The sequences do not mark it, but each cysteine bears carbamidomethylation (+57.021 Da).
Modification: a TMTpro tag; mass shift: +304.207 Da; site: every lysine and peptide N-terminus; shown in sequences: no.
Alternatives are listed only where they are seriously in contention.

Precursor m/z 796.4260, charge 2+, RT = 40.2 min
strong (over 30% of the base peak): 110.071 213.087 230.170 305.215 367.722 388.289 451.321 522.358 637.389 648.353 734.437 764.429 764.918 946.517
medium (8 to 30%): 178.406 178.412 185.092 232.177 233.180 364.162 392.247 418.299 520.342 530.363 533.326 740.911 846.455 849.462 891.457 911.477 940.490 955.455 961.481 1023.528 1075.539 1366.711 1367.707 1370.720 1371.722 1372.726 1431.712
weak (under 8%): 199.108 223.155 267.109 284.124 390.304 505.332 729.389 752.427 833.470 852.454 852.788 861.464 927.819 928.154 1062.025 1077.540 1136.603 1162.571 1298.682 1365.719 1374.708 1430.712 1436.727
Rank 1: SLM[+15.9949]GMDWK (confidence 90%)
Mods: oxidation on M3 | Elemental formula: C58[13C]14H116N12[15N]4O19S2 | Calculated mass: 1590.8395 Da | Matched intensity: 19% | Backbone bonds with an ion: 6 of 7 | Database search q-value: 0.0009 | From protein: Probable serine carboxypeptidase CPVL (CPVL, Q9H3G5) | Location: 399-406 | Organism: Homo sapiens | Order taken from the database: G4-M5
Fragment ions: prec-CH4SO++ = 764.429, y1+ = 451.321, tag ion = 305.215, b6-CH4SO+ = 891.457, b6+ = 955.455, b1+ = 392.247, y6-CH4SO+ = 1023.528, y5+ = 940.490, b2+ = 505.332, y3+ = 752.427, b7-CH4SO+ = 1077.540
Another precursor seems to contribute: IDDPTDSKPEDWDKPEHIPDPDAK [z=5] - y2+ = 522.358, b2+ = 533.326, y3+ = 637.389, b3+ = 648.353, y4+ = 734.437, b5+ = 846.455, y5+ = 849.462, y6+ = 946.517, b6+ = 961.481

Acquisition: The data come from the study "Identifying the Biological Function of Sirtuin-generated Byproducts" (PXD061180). Material from Homo sapiens was analysed. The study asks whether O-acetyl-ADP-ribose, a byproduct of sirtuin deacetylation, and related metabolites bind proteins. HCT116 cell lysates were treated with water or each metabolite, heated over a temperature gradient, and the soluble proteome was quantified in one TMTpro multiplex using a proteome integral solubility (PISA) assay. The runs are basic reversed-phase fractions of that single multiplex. Recorded for this sample: strain: HCT116; material: cell lysate; extract: soluble fraction after 48-58 °C heat gradient; multiplexed treatments: water control, O-acetyl-ADP-ribose, ADP-ribose, nicotinamide, NAD, AMP (1 mM each). Protease for the digest: trypsin. MS2 spectra: HCD, acquired on Orbitrap Fusion Lumos.